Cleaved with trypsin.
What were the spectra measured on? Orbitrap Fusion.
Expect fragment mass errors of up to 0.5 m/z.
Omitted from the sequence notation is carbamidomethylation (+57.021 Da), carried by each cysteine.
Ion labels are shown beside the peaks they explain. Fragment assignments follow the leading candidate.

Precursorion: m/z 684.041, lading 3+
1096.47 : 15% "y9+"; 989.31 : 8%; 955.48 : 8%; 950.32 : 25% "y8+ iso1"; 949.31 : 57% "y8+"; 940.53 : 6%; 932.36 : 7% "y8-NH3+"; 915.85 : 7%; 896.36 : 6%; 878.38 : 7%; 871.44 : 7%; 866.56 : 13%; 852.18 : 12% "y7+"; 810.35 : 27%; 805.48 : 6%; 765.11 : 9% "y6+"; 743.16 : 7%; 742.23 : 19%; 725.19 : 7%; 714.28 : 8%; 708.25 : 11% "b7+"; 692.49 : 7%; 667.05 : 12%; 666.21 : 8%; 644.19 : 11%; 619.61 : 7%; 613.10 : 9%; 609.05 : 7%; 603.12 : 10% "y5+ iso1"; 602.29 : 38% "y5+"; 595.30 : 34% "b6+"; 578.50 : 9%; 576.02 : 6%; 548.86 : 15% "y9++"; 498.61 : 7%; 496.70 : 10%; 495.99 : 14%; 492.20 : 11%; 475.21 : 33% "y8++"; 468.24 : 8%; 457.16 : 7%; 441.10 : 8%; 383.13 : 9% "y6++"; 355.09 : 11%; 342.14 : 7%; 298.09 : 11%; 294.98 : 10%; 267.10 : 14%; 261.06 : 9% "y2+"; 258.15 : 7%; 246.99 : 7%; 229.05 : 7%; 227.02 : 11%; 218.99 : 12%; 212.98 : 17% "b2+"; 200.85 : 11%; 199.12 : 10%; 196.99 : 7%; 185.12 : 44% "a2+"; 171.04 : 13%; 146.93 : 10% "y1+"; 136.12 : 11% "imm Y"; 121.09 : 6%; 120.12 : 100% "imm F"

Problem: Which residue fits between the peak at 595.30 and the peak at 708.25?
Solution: Peak-to-peak difference 112.95; matches leucine or isoleucine (L/I), residue mass 113.08.

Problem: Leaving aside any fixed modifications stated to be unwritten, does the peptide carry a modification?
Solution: No, nothing to report.

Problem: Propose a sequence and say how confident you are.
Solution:
1) IVPDGLLVFFPSYPMLNK | 0.99

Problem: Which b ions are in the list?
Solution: b2, b6 and b7.

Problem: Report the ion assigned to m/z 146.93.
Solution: mz=146.93; ion=y1+; description=the last residue (K), charge 1+